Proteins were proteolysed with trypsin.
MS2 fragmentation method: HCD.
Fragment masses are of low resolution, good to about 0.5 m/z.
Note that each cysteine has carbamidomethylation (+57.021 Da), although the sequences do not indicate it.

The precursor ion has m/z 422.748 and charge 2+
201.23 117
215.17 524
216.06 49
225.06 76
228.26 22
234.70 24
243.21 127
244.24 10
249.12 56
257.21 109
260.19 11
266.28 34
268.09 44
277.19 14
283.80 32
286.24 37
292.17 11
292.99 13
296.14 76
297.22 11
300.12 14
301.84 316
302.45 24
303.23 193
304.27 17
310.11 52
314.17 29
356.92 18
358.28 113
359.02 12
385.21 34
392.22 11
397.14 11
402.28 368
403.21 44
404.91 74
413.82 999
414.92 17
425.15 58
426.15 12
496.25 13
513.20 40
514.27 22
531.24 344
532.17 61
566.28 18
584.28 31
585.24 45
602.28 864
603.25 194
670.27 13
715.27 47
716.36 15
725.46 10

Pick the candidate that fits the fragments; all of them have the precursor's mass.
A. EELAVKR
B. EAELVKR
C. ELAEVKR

Answer: C

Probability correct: 0.99
Fragment matches: 413.82: precursor-H2O 2+; 602.28: y5; 215.17: a2; 402.28: y3; 531.24: y4; 301.84: y5 2+; 603.25: y5 isotope; 303.23: y2; 243.21: b2; 358.28: y6 2+; 257.21: y4-H2O 2+; 296.14: b3-H2O; 225.06: b2-H2O; 532.17: y4 isotope; 425.15: b4-H2O; 585.24: y5-NH3; 403.21: y3 isotope; 513.20: y4-H2O; 266.28: y4 2+; 385.21: y3-NH3; 584.28: y5-H2O; 314.17: b3; 426.15: b4-H2O isotope